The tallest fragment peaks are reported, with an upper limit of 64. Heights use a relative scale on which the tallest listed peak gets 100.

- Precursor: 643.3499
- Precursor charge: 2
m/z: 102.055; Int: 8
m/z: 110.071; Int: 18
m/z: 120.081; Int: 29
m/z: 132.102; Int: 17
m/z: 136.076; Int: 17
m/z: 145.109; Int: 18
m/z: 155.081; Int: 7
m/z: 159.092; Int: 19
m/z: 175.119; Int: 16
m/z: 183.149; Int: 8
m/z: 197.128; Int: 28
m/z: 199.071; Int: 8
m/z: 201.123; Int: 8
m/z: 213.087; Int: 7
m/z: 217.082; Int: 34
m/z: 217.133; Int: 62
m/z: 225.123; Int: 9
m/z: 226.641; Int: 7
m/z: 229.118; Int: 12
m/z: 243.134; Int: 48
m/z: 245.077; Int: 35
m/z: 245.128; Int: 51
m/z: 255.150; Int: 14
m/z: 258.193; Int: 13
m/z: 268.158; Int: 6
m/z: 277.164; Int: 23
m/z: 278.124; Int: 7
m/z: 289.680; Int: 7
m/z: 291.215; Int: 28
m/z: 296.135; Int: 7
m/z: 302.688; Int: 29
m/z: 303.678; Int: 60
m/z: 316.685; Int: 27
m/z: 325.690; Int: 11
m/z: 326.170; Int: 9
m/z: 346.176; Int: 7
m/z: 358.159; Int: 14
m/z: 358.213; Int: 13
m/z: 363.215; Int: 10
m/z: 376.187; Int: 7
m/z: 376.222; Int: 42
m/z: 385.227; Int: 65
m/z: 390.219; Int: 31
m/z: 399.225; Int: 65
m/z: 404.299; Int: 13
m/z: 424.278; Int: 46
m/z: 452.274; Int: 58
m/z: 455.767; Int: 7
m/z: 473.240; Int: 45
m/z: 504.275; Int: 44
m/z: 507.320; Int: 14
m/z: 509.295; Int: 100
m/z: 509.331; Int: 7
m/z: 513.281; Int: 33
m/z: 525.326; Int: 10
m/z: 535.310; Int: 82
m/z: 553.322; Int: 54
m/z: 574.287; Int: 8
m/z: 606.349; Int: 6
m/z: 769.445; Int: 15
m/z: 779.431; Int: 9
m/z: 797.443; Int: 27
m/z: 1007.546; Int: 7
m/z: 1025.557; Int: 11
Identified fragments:
132.102,y1
258.193,b1
452.274,b3
553.322,b4
325.690,b5 2+
797.443,b6
399.225,b6 2+
455.767,b7 2+
1025.557,b8
513.281,b8 2+
243.134,y2-H2O
358.159,y3-H2O
535.310,b4-H2O
316.685,b5-H2O 2+
779.431,b6-H2O
390.219,b6-H2O 2+
1007.546,b8-H2O
504.275,b8-H2O 2+
424.278,a3
525.326,a4
769.445,a6
201.123,LD-CO internal
217.082,DE-CO internal
217.133,PF-CO internal
229.118,LD internal
245.077,DE internal
245.128,PF internal
278.124,GHT-H2O internal
296.135,GHT internal
346.176,TPF internal
358.213,PFL internal
376.187,FLD internal
473.240,PFLD internal
102.055,imm E
110.071,imm H
120.081,imm F
145.109,cleaved tag
Candidates, best first:
1. (+144.10)-LGHTPFLDEL	secure, 99%
Modified residues: an iTRAQ 4-plex tag on the N-terminus
Calculated monoisotopic mass: 1284.6836 Da
Specificity: one end was not made by the enzyme
Stretches of unproven order: G2-H3

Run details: Sampled organism(s): Mus musculus. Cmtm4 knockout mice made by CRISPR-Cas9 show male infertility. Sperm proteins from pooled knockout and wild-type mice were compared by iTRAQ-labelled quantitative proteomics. Sample conditions: material: sperm; itraq mix: Cmtm4 knockout and wild type. Digestion protease: trypsin. The peptides were measured on Q Exactive.